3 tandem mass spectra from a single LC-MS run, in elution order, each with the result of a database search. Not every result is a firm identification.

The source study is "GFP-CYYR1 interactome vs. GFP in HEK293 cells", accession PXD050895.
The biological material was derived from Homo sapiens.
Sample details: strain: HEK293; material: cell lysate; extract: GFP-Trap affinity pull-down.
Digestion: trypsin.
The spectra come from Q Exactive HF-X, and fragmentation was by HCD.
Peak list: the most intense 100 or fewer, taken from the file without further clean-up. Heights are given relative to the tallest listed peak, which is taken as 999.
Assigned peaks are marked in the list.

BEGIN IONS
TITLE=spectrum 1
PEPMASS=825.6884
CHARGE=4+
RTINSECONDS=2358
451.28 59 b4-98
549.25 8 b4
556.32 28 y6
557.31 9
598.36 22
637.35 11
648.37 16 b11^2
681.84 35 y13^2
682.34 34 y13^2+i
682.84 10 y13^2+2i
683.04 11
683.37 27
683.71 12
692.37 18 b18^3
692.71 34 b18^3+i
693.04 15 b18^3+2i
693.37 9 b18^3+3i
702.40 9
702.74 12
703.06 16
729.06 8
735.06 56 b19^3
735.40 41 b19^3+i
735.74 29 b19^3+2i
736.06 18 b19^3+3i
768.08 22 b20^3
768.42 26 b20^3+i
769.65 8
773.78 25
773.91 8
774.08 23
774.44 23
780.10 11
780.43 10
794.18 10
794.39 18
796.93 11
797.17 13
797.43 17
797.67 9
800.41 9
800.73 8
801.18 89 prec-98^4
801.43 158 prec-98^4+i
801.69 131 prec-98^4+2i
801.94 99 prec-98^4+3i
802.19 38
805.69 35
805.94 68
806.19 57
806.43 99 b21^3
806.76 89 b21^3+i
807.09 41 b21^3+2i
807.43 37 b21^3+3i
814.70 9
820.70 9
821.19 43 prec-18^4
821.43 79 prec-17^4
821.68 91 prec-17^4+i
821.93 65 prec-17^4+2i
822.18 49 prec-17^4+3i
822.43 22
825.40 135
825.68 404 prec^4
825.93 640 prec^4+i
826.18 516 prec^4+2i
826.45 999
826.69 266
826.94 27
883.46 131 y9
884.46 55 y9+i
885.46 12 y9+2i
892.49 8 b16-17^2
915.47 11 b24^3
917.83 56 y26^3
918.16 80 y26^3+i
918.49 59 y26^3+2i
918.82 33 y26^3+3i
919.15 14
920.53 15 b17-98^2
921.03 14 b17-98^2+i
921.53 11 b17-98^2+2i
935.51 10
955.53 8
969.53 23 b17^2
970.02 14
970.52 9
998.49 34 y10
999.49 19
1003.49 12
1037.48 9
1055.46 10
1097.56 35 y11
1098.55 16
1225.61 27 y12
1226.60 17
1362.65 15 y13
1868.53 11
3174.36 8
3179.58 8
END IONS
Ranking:
1) KPRS[+79.9663]PPRALVLPHIASHHQVDPTEPVGGAR (50%)
2) something else (50%)

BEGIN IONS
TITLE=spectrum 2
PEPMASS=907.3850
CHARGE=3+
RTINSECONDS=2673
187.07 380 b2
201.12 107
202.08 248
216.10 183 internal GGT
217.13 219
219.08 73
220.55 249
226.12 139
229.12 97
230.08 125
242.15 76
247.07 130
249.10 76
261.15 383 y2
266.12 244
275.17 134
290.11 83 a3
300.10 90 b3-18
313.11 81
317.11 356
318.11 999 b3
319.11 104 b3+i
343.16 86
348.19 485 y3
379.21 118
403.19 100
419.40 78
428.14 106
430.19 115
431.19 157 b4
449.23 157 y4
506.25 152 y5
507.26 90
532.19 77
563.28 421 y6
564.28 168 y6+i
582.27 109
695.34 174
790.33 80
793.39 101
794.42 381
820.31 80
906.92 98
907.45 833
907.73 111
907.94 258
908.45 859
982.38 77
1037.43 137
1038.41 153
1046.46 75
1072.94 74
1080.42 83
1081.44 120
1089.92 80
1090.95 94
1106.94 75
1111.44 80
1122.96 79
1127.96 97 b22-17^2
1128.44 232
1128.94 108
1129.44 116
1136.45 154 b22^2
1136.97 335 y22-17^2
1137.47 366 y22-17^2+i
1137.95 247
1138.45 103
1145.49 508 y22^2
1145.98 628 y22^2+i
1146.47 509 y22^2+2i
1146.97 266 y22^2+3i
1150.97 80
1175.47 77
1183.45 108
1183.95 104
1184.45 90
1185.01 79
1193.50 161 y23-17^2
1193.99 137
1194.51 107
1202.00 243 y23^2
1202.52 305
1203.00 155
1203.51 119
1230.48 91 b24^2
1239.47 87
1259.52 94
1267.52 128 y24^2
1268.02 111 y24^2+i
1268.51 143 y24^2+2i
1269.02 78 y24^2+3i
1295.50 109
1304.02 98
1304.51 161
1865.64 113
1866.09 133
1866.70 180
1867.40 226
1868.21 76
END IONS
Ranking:
1) ADMLCNSQSND[-18.0106]ILQH[+15.9949]QGSNCGGTSNK (35%)
2) something else (65%)

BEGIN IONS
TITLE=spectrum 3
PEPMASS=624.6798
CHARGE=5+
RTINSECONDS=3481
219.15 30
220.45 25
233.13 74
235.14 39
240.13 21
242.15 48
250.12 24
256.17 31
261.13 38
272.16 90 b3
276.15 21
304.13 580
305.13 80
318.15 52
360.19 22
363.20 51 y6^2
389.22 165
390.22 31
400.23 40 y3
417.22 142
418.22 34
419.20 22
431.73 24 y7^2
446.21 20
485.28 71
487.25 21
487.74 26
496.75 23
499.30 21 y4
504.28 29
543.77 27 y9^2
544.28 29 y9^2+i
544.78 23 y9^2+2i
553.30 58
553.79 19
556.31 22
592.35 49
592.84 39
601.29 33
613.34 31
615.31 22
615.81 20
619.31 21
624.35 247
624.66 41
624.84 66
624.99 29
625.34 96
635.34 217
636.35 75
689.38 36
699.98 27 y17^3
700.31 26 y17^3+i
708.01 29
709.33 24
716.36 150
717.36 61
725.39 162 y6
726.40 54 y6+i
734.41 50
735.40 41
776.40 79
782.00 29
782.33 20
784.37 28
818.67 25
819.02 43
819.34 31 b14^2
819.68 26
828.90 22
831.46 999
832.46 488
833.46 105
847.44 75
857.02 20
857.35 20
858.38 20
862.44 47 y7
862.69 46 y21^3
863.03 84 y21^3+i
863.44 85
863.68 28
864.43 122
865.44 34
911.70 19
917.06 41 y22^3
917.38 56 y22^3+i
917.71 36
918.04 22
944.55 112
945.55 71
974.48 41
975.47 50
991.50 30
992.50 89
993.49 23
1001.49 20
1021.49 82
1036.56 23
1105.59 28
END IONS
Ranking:
1) TGLVYDQNMM[+15.9949]NHCNLWD[-18.0106]SHHPEVPQR (10%)
2) TGLVYD[-18.0106]QNMM[+15.9949]NHCNLWDSHHPEVPQR (10%)
3) TGLVYDQNMMNHCNLW[+15.9949]D[-18.0106]SHHPEVPQR (5%)
4) something else (75%)
Positional isomers that this scan does not fully resolve.